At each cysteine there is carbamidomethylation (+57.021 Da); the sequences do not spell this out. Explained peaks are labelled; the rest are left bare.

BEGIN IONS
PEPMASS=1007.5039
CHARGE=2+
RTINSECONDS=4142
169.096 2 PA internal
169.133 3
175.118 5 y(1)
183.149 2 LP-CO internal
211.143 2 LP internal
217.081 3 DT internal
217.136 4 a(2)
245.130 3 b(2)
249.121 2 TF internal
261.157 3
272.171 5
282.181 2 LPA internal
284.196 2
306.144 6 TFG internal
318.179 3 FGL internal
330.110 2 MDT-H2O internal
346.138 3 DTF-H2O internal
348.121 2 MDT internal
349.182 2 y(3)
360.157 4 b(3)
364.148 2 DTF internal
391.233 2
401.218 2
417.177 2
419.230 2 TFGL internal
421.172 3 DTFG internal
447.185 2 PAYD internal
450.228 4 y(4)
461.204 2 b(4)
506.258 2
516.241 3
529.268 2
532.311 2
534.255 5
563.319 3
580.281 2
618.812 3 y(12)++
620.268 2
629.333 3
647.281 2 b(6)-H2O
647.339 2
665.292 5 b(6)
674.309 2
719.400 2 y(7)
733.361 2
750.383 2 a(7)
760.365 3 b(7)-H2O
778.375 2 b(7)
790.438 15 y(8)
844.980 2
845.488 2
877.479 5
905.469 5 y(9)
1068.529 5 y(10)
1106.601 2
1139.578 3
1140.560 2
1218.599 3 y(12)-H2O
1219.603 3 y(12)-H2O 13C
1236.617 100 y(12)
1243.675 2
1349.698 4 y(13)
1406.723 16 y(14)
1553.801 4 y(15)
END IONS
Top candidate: LMDTFGLPAYDAGVITSSR
Confidence: 99%
Modifications: none
Chemical formula: C89H140N22O29S
Intensity explained: 78%
Backbone bonds with an ion: 13 of 18
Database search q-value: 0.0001
Precursor neutral mass: 2012.993 Da

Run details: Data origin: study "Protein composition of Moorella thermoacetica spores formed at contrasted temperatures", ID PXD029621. Source organism: Moorella thermoacetica ATCC 39073. The sample: strain: ATCC 39073; material: spores; treatment: sporulation at 55 °C; medium: meat liver agar; extract: total spore protein extract. Protease used: trypsin. Peptides were fragmented with HCD and the spectra were recorded on Exactive Plus.